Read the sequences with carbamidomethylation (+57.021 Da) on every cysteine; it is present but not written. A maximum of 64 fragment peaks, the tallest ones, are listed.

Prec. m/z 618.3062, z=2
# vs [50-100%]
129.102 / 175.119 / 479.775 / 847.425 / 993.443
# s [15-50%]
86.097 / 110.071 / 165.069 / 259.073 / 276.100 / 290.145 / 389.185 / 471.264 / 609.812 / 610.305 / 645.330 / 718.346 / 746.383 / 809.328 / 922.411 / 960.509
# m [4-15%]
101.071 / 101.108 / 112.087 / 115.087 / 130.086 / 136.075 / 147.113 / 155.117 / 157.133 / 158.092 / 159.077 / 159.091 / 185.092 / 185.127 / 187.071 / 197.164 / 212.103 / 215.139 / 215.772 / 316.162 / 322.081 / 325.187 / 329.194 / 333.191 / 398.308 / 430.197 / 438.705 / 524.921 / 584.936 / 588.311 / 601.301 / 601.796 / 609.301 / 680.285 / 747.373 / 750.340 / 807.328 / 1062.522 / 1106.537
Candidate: M(+15.99)QLTTGPSAASR
Estimated confidence: 99%
Molecular formula: C49H86N16O19S
Precursor error: +0.2 ppm
Bonds covered: 7 of 11
Species: Frankia alni
Precursor neutral mass: 1234.598 Da
Specificity: one end was not made by the enzyme
Order not fixed by the main ion series: M1-Q2, P7-A9, A10-S11
Peaks accounted for:
m/z 175.119: y(1)+
m/z 847.425: y(9)+
m/z 746.383: y(8)+
m/z 276.100: b(2)+
m/z 86.097: L/I immonium
m/z 645.330: y(7)+
m/z 960.509: y(10)+
m/z 389.185: b(3)+
m/z 259.073: b(2)-NH3+
m/z 588.311: y(6)+
m/z 609.301: p-H2O++
m/z 158.092: y(1)-NH3+
m/z 112.087: R-NH3 immonium
m/z 101.071: Q immonium
m/z 316.162: y(3)-NH3+
m/z 212.103: b(2)-CH4SO+
m/z 325.187: b(3)-CH4SO+
m/z 333.191: y(3)+

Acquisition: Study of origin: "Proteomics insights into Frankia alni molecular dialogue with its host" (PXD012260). Sample species: Frankia alni ACN14a. Experimental condition: strain: ACN14a. Enzyme used for proteolysis: trypsin. Measurements were performed with Q Exactive as the instrument.